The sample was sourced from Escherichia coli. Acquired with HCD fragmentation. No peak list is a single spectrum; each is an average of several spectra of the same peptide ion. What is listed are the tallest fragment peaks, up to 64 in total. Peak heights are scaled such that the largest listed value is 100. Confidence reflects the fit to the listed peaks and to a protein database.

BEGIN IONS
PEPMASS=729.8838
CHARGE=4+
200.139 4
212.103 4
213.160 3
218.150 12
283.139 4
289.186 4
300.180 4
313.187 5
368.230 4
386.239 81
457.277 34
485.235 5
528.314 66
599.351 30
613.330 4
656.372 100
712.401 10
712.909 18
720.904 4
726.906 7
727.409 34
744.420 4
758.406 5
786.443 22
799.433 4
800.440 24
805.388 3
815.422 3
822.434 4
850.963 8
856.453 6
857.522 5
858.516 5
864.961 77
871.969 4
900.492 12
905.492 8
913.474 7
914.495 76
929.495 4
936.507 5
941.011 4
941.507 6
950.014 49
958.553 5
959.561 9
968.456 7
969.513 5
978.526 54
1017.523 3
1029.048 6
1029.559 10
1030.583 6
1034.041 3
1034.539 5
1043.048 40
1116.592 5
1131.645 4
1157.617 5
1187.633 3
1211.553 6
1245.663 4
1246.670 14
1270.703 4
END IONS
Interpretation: VNVGDKVSTGSLIM(cam)VFEVAGEAGAAAPAAK
How sure: moderate, 80%
Other possibilities: VNVGDKVSTGSLIMVFE(cam)VAGEAGAAAPAAK [very low, 15%]
Too few site-determining ions to place the modification firmly.
Fragment ions, taking the likeliest candidate: y2 +AK = 218.15, y3 +A = 289.19, y4 +P = 386.24, y5 +A = 457.28, y6 +A = 528.31, y7 +A = 599.35, y7^2 = 300.18, y8 +G = 656.37, y9 +A = 727.41, y10 +E = 856.45, y11 +G = 913.47, b3 +VNV = 313.19, b5 +GD = 485.24, b6 +K = 613.33, b7 +V = 712.40, b8 +S = 799.43, b12 = 1157.62, b13 +I = 1270.70, y2-H2O = 200.14, y4-H2O = 368.23